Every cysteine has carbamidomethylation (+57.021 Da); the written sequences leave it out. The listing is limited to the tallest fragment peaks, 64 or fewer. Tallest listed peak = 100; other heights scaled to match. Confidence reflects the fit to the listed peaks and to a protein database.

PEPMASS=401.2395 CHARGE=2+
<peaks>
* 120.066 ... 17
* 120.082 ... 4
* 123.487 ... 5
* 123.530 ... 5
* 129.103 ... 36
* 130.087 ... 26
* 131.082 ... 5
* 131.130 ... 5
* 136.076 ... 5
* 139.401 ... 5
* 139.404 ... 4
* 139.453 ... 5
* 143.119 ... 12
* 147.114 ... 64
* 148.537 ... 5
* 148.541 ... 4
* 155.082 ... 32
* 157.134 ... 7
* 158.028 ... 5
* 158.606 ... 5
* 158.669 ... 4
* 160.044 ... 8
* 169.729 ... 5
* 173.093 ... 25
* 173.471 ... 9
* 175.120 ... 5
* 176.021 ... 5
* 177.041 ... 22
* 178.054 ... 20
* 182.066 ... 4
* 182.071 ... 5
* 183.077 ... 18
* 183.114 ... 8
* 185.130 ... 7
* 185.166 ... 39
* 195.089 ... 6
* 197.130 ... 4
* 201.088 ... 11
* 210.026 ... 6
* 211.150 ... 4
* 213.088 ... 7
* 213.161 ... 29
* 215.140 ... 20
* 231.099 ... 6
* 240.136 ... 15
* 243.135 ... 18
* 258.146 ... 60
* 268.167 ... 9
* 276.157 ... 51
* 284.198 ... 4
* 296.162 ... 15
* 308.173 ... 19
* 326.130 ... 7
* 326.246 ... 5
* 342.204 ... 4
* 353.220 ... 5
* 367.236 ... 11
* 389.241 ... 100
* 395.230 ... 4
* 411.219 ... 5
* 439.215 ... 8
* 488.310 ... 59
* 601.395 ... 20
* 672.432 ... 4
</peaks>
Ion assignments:
147.114 → y1
276.157 → y2
389.241 → y3
488.310 → y4
601.395 → y5
672.432 → y6
201.088 → b2
129.103 → y1-18
130.087 → y1-17
258.146 → y2-18
183.077 → b2-18
296.162 → b3-18
395.230 → b4-18
173.093 → a2
157.134 → int AL-28
185.130 → int AL
185.166 → int LV-28
213.161 → int LV
215.140 → int LE-28
243.135 → int LE
284.198 → int ALV
326.246 → int LVL
342.204 → int VLE
Best candidate: EALVLEK 99%
Modified residues: none
Elemental formula: C36H64N8O12
Calculated mass: 800.4644 Da
Precursor mass error: +0.1 ppm
Intensity explained: 66%
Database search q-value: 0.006
Measured neutral mass: 800.464 Da

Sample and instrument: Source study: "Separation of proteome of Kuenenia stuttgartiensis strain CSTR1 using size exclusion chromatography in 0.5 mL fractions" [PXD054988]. The origin of the sample is Candidatus Kuenenia stuttgartensis. Recorded for this sample: run type: fraction series; strain: CSTR1; material: cell extract; extract: size exclusion fraction F18 (0.5 mL); fraction: F18. The digestion used trypsin. Instrument used: Orbitrap Fusion. Fragmentation used: HCD.